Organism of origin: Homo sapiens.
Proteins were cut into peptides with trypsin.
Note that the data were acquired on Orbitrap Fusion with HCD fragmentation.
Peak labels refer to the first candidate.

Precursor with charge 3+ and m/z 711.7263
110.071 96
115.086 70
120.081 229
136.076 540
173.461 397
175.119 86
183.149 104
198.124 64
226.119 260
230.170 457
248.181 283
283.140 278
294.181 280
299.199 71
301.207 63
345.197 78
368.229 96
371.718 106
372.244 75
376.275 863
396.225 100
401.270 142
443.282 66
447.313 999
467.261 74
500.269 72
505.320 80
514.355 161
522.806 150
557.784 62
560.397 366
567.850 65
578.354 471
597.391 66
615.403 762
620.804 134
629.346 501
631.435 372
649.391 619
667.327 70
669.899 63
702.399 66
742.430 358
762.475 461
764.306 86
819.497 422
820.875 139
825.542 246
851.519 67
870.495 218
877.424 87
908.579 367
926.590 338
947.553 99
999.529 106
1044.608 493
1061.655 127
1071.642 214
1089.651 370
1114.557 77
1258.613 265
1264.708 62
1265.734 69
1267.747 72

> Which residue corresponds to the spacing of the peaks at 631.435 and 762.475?
The match is methionine (M): gap 131.040, residue mass 131.040.

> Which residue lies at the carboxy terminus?
K = lysine.

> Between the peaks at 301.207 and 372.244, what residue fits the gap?
The interval measures 71.037 and matches alanine (A), residue mass 71.037.

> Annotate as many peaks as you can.
376.28: y1 +K[TMT6plex]
447.31: y2 +A
560.40: y3 +L
631.44: y4 +A
762.48: y5 +M
301.21: b1 +[TMT6plex]-A
372.24: b2 +A
443.28: b3 +A
629.35: b5 +GE
742.43: b6 +L
870.50: b7 +Q
999.53: b8 +E
1114.56: b9 +D
1258.61: b11 +SG
230.17: tag ion

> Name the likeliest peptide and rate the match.
[TMT6plex]-AAAGELQEDSGLMALAK[TMT6plex]
P(correct): 99%
Alternatives: none

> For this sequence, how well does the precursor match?
The calculated m/z is 711.7257, so the error is +0.8 ppm.